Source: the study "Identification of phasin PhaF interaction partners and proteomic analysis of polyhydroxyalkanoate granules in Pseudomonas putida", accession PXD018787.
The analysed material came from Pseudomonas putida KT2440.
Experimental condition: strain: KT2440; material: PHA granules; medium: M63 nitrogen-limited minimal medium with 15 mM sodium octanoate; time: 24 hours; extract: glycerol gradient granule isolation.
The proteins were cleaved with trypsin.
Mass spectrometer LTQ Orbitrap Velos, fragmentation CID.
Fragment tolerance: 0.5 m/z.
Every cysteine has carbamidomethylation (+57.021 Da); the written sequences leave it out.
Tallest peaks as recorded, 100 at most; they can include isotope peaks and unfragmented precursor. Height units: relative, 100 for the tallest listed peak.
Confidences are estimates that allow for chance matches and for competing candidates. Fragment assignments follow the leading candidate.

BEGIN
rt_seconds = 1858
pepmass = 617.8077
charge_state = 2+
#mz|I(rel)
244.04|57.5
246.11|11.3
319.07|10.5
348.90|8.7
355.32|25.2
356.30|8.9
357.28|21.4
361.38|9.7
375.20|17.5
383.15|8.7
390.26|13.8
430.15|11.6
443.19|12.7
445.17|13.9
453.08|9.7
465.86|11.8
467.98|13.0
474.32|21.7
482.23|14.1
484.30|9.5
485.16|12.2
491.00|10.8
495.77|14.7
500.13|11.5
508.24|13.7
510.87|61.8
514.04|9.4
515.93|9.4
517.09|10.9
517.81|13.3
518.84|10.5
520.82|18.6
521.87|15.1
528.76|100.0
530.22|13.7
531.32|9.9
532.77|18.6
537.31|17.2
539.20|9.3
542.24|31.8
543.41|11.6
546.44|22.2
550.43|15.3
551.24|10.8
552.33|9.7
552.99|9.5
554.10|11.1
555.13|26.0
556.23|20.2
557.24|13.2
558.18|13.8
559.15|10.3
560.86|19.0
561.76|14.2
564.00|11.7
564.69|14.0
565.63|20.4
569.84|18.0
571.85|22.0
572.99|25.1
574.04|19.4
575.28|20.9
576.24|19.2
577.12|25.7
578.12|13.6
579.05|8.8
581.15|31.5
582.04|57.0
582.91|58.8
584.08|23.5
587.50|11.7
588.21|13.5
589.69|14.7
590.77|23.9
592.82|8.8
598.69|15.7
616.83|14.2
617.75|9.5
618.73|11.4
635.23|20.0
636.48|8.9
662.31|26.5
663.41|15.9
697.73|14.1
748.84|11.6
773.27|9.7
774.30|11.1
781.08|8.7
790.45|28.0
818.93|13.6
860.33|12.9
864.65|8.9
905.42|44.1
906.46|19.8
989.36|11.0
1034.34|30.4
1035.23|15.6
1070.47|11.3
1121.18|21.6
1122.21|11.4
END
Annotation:
| m/z | ion |
|---|---|
| 246.11 | y2 |
| 375.20 | y3 |
| 445.17 | b4 |
| 474.32 | y4 |
| 555.13 | b5-18 |
| 575.28 | y5 |
| 662.31 | y6 |
| 790.45 | y7 |
| 860.33 | b8 |
| 905.42 | y8 |
| 906.46 | y8 isotope |
| 989.36 | b9 |
| 1034.34 | y9 |
| 1035.23 | y9 isotope |
| 1070.47 | b10-18 |
Call: LSEDQSTVEVK
Posterior probability: 99%
Formula: C51H87N13O22 | Error: -6.5 ppm | Backbone bonds with an ion: 8 of 10 | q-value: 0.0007 | Protein match: Paraquat-inducible protein B (PP_0599, Q88Q96) | Protein's organism: Pseudomonas putida | Measured neutral mass: 1233.601 Da | Residues whose order the peaks leave open: L1-S2, V10-K11